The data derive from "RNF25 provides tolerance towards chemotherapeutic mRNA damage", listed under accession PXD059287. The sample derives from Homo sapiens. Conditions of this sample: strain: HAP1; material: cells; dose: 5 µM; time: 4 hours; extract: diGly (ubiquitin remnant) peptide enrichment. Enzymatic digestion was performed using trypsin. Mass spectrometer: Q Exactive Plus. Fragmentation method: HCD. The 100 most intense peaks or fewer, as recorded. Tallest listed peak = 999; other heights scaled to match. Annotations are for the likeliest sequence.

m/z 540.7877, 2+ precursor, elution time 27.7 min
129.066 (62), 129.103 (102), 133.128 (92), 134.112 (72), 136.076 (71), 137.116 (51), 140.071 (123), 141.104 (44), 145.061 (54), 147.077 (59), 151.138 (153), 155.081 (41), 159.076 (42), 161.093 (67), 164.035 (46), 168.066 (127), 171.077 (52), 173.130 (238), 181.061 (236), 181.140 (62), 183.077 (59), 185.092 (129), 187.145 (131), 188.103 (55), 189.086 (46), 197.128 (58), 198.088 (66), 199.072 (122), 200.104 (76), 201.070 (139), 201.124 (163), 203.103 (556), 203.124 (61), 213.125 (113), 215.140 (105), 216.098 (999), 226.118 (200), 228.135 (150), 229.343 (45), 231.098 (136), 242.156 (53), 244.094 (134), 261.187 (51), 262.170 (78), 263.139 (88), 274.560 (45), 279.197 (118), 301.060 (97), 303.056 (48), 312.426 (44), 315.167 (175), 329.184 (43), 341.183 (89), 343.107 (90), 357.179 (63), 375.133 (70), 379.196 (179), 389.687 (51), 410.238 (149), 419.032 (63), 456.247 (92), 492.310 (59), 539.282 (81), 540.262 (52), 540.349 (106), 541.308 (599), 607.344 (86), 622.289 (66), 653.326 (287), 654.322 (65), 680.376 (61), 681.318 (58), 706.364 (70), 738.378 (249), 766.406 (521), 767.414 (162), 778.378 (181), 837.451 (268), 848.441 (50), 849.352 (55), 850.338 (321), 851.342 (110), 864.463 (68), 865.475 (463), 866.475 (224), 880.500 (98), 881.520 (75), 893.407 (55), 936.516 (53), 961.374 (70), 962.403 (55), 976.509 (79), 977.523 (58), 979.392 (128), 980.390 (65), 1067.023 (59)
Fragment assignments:
m/z 216.098: b2
m/z 766.406: y6
m/z 865.475: y7
m/z 653.326: y5
m/z 866.475: y7 isotope
m/z 315.167: b3
m/z 767.414: y6 isotope
m/z 151.138: y1
m/z 410.238: y3
m/z 199.072: b2-NH3
m/z 279.197: y2
m/z 456.247: internal VINE
m/z 133.128: y1-H2O
m/z 976.509: y8-NH3
m/z 262.170: y2-NH3
m/z 134.112: y1-NH3
m/z 375.133: internal NEM
m/z 198.088: b2-H2O
m/z 357.179: internal INE
m/z 188.103: a2
m/z 261.187: y2-H2O
m/z 848.441: y7-NH3
Peptide: SQVINEMQK(+4)
Confidence: 0.99
Modifications: a SILAC label on K9
Monoisotopic mass: 1079.5583 Da
Precursor mass error: +2.4 ppm
Intensity explained: 34%
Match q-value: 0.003
Source protein: Autophagy protein 5 (ATG5, Q9H1Y0)
Location: 139-147
Protein's organism: Homo sapiens
Observed mass: 1079.561 Da
Residues the ladder does not order: S1-Q2, N5-E6